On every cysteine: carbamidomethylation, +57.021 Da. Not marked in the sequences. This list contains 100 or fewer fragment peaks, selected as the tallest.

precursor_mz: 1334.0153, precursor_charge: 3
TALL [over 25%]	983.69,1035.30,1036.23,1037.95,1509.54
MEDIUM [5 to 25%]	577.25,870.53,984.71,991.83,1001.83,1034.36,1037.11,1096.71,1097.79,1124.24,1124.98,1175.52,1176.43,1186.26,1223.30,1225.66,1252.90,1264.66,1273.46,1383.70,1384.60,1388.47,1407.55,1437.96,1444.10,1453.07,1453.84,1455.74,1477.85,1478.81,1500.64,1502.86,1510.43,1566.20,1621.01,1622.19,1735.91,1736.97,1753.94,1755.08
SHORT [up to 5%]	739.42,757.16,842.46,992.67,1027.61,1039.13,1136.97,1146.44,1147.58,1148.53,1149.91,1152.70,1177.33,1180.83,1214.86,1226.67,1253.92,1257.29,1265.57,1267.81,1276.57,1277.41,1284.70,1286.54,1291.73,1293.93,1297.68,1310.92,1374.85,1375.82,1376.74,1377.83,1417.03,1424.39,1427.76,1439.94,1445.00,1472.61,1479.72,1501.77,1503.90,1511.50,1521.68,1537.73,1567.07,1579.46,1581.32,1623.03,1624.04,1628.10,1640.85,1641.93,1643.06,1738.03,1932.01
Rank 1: no confident match

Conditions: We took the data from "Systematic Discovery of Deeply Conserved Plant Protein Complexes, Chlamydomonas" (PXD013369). Derived from Chlamydomonas reinhardtii. Sample conditions: run type: fraction series; strain: UTEX 2337 (cell wall-less); material: whole cells; extract: nuclear extract (CelLytic PN kit); method: size exclusion fractionation (BioSep-SEC-s4000), Orbitrap Fusion; fraction: 34. Protein cleavage by trypsin. Fragment tolerance: 0.5 m/z.